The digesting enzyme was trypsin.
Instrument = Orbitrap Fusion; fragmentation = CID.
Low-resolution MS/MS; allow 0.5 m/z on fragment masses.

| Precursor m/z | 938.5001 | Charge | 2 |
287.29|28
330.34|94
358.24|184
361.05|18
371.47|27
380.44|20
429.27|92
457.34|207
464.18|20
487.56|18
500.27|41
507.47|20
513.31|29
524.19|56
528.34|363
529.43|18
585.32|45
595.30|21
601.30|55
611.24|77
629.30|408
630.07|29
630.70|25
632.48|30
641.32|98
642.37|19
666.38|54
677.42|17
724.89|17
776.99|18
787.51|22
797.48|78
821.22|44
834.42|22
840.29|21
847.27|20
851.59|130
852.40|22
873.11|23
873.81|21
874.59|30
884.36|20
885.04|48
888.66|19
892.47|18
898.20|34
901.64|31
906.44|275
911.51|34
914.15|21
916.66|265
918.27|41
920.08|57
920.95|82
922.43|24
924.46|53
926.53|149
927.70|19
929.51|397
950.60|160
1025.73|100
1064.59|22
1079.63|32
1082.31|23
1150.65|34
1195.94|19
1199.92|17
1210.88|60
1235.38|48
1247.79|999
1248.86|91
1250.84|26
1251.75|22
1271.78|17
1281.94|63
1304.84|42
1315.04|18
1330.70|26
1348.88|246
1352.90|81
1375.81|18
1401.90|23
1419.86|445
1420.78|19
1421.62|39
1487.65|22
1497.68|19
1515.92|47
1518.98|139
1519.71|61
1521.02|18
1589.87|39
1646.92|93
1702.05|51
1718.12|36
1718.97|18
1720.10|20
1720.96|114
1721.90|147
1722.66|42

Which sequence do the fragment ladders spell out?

Precursor at m/z 938.5001 and 2+, hence neutral mass 1874.986 Da.

y series, read from the C-terminus, beginning at water plus a proton (19.018):
y? 524.19: +505.17 = residues left unassigned
y? 595.30: +71.11 = A
y? 666.38: +71.08 = A
y? 851.59: +185.21 = a gap (could be A + N, or G + Q, in either order)
y? 950.60: +99.01 = V
y? 1079.63: +129.03 = E
y? 1150.65: +71.02 = A
y? 1247.79: +97.14 = P
y? 1348.88: +101.09 = T
y? 1419.86: +70.98 = A
y? 1518.98: +99.12 = V
y? 1589.87: +70.89 = A
Delta (MH+ - last y): 286.12 = G with the terminal +229.16

b ions, from the N-terminus, starting at a proton (1.007):
b1 287.29: +286.28 = G with the terminal +229.16
b2 358.24: +70.95 = A
b3 457.34: +99.10 = V
b4 528.34: +71.00 = A
b5 629.30: +100.96 = T
b7 797.48: +168.18 = a gap (could be A + P, in either order)
b8 926.53: +129.05 = E
b9 1025.73: +99.20 = V
b11 1210.88: +185.15 = a gap (could be A + N, or G + Q, in either order)
b12 1281.94: +71.06 = A
b13 1352.90: +70.96 = A
b14 1515.92: +163.02 = Y
b15 1702.05: +186.13 = W
Delta (MH+ - H2O - last b): 155.93 = R

So far the sequence reads (+229.16)-GAVATPAEV[gap 185.15]AAYWR, with masses in place of the unread parts.

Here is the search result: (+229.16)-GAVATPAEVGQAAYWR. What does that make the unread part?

185.15 Da is GQ, whose residues add up to 185.080.
Whole peptide: calculated 1874.984 Da, measured 1874.986.

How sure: secure
Assigned peaks: 524.19 [y3] | 595.30 [y4] | 666.38 [y5] | 851.59 [y7] | 950.60 [y8] | 1079.63 [y9] | 1150.65 [y10] | 1247.79 [y11] | 1348.88 [y12] | 1419.86 [y13] | 1518.98 [y14] | 1589.87 [y15] | 287.29 [b1] | 358.24 [b2] | 457.34 [b3] | 528.34 [b4] | 629.30 [b5] | 797.48 [b7] | 926.53 [b8] | 1025.73 [b9] | 1210.88 [b11] | 1281.94 [b12] | 1352.90 [b13] | 1515.92 [b14] | 1702.05 [b15] | 507.47 [y3-NH3] | 834.42 [y7-NH3] | 1330.70 [y12-H2O] | 1401.90 [y13-H2O] | 1064.59 [b10-H2O] | 330.34 [a2] | 429.27 [a3] | 929.51 [prec-H2O^2] | 529.43 [b4+i] | 852.40 [y7+i] | 927.70 [b8+i] | 1248.86 [y11+i] | 1420.78 [y13+i]